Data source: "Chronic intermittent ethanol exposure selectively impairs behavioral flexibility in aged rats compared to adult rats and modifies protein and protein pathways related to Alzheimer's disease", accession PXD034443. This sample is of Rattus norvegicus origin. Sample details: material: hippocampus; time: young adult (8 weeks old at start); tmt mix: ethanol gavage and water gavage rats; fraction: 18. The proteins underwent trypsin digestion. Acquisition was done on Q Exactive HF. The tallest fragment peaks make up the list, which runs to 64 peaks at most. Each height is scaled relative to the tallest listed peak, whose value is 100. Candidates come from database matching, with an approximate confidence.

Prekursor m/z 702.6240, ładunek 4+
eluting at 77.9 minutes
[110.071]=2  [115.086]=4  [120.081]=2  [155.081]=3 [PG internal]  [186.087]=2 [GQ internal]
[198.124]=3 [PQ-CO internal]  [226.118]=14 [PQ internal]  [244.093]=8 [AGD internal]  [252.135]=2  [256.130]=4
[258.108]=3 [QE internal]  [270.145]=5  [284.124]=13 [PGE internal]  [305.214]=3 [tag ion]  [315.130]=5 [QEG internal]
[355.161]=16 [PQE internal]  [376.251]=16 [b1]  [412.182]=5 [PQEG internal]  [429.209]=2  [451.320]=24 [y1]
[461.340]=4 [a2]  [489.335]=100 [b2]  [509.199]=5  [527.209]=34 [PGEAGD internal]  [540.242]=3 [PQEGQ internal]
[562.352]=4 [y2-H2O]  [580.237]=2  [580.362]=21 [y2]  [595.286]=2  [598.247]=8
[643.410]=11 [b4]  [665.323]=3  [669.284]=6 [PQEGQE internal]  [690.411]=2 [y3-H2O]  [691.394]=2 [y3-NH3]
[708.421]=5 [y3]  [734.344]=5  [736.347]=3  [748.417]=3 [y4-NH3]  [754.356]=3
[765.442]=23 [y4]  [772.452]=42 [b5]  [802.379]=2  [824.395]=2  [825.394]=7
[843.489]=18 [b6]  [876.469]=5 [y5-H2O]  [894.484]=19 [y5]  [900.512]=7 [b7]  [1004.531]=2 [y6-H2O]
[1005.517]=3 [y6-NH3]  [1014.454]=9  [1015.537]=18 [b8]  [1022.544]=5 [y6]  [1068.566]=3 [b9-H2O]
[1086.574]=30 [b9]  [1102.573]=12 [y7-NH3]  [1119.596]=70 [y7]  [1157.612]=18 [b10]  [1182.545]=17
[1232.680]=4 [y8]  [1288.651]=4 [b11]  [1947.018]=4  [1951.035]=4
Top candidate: [TMTpro]-AIPGEAGDAAMLSSLPQEGQEK[TMTpro] (confidence 0.99)
Modifications: a TMTpro tag on the N-terminus and a TMTpro tag on K22
Formula: C108[13C]14H201N27[15N]4O41S
Precursor mass error: +0.0 ppm
Share of listed intensity explained: 86%
From protein: Regulator of microtubule dynamics protein 3 (Rmdn3, Q66H15)
Organism: Rattus norvegicus
Neutral mass: 2806.467 Da
Stretches of unproven order: P3-G4, L12-S14